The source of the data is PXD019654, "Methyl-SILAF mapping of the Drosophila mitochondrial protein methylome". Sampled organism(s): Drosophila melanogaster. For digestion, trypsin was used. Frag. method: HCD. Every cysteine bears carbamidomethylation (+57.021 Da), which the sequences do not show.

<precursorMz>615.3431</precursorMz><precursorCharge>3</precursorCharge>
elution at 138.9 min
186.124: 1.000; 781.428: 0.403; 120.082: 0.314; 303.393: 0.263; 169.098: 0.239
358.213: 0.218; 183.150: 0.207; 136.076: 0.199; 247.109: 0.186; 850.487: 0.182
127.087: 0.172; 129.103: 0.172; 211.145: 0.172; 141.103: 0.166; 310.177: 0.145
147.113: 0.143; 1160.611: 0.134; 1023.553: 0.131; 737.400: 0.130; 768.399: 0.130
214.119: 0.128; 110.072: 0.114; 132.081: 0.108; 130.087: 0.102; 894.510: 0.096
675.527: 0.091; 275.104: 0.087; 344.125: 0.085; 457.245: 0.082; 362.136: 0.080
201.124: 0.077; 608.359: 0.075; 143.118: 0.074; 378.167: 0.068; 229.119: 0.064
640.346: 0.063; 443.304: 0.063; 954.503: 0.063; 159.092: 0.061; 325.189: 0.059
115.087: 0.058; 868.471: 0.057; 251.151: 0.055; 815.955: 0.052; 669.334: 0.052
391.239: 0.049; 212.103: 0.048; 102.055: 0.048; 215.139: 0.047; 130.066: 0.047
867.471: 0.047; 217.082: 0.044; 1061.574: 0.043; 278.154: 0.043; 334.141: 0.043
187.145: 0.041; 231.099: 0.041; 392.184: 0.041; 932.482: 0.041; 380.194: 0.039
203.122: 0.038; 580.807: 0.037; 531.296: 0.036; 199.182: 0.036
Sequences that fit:
1. NVPIFLHEIPNLFYK (confidence 0.99)
Modified residues: none | Chemical formula: C91H134N20O21 | Calculated mass: 1843.0032 Da | Mass error: +2.3 ppm | Share of listed intensity explained: 58% | Bond coverage: 8 of 14 | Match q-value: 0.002 | Protein match: GM14349p (anon-WO0153538.36, Q9VAC1) | Species: Drosophila melanogaster | Observed mass: 1843.007 Da | Specificity: one end was not made by the enzyme
Labelled peaks:
* 102.055 = E immonium
* 110.072 = H immonium
* 120.082 = F immonium
* 129.103 = y1-18
* 130.087 = y1-17
* 136.076 = Y immonium
* 147.113 = y1
* 183.150 = PI-28 internal
* 186.124 = a2
* 211.145 = PI internal
* 212.103 = PN internal
* 214.119 = b2
* 251.151 = LH internal
* 310.177 = y2
* 325.189 = IPN internal
* 358.213 = PIF internal
* 380.194 = LHE internal
* 457.245 = y3
* 580.807 = y9^2
* 608.359 = PIFLH internal
* 737.400 = PIFLHE internal
* 781.428 = y6
* 815.955 = y13^2
* 894.510 = y7
* 1023.553 = y8
* 1160.611 = y9